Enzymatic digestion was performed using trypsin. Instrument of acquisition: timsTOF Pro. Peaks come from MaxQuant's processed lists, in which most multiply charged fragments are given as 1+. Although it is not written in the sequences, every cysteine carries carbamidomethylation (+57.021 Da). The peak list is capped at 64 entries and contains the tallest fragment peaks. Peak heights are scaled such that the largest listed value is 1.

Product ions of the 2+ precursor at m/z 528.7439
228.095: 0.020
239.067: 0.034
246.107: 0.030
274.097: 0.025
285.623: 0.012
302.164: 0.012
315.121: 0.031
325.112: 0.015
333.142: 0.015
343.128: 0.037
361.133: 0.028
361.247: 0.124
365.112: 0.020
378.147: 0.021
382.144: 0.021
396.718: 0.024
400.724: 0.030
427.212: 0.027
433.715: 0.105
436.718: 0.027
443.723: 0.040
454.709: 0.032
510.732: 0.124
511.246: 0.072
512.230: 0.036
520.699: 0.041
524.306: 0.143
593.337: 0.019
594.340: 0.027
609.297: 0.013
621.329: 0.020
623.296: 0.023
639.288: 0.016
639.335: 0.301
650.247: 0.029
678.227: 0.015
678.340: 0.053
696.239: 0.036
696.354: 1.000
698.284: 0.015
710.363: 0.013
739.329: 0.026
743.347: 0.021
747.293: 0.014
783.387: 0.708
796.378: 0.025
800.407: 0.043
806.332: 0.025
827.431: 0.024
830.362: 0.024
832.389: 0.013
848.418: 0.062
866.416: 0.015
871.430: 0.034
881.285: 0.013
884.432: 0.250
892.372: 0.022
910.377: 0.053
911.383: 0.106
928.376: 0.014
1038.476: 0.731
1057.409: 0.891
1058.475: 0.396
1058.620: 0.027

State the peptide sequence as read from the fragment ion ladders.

The precursor is at m/z 528.7439, its charge is 2+, and its neutral mass is 1055.473 Da.

Here is the y series, read from the C-terminus and starting from water plus a proton (19.018):
y? 361.247: +342.229 = a gap, not read here
y? 524.306: +163.059 = Y
y? 639.335: +115.029 = D
y? 696.354: +57.019 = G
y? 783.387: +87.033 = S
y? 884.432: +101.045 = T
Subtracting the last y ion from MH+: 172.05 = a gap that fits D + G (order open)

Take a proton (1.007) as the start and read the b series from the N-terminus:
b? 361.133: +360.126 = a gap, not read here
b? 696.239: +335.106 = a gap, not read here
b? 910.377: +214.138 = a gap that fits L/I + T (order open)
Step from the final b ion to the whole peptide (MH+ - H2O): 128.09 = K

Result: [gap 172.05]TSGDY[gap 214.138]K, incomplete where a mass is shown.

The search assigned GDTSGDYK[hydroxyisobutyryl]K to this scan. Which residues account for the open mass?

- GD: calculated 172.048, observed 172.05
- K[hydroxyisobutyryl]: calculated 214.132, observed 214.138
Total: 1055.477 Da calculated, 1055.473 Da from the precursor.

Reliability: good
Fragment ions: y2 = 361.247, y3 = 524.306, y4 = 639.335, y5 = 696.354, y6 = 783.387, y7 = 884.432, b4 = 361.133, b7 = 696.239, b8 = 910.377, y4-H2O = 621.329, y5-H2O = 678.340, y7-H2O = 866.416, y7-H2O^2 = 433.715, b4-H2O = 343.128, b7-H2O = 678.227, b8-H2O = 892.372, a3 = 246.107